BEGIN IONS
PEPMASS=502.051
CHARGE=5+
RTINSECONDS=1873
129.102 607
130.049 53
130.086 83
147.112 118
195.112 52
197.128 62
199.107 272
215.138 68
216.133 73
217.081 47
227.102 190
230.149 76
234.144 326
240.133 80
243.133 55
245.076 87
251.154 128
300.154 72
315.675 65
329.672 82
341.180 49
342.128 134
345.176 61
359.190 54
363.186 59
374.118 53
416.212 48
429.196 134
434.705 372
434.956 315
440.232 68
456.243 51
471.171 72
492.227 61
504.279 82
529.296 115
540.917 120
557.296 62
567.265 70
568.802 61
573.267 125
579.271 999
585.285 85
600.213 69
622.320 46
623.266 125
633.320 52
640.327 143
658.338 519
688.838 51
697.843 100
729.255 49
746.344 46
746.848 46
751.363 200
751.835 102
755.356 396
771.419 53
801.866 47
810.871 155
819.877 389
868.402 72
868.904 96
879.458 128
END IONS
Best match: TKEGLELPEDEEEKKKMEESK
Probability correct: 99%
PTMs: none
Bond coverage: 19 of 20
Precursor neutral mass: 2505.219 Da
Order not fixed by the main ion series: T1-K2
Peak annotations:
147.112 y_1
234.144 y_2
363.186 y_3
492.227 y_4
623.266 y_5
751.363 y_6
879.458 y_7
440.232 y_7^2
504.279 y_8^2
568.802 y_9^2
633.320 y_10^2
697.843 y_11^2
755.356 y_12^2
819.877 y_13^2
868.402 y_14^2
579.271 y_14^3
230.149 b_2
359.190 b_3
416.212 b_4
529.296 b_5
658.338 b_6
329.672 b_6^2
771.419 b_7
129.102 y_1-H2O
130.086 y_1-NH3
216.133 y_2-H2O
345.176 y_3-H2O
688.838 y_11-H2O^2
746.344 y_12-H2O^2
746.848 y_12-NH3^2
810.871 y_13-H2O^2
341.180 b_3-H2O
640.327 b_6-H2O
199.107 internal PE-CO
215.138 internal LE-CO
217.081 internal ES
227.102 internal PE
243.133 internal LE
245.076 internal ED
300.154 internal EGL
342.128 internal PED
374.118 internal EDE
429.196 internal EGLE
471.171 internal PEDE
600.213 internal PEDEE
729.255 internal PEDEEE
868.904 y_14^2 iso1

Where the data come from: Sample: Homo sapiens. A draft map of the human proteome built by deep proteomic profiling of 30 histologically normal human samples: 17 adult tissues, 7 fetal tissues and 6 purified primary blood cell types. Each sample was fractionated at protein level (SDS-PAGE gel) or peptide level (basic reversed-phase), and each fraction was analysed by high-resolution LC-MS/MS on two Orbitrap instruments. Conditions of this sample: clinical group: histologically normal; time: fetal; material: liver; extract: basic reversed-phase peptide fractionation; method: basic reversed-phase fractionation, LTQ Orbitrap Elite; fraction: 01. Ions fragmented via HCD.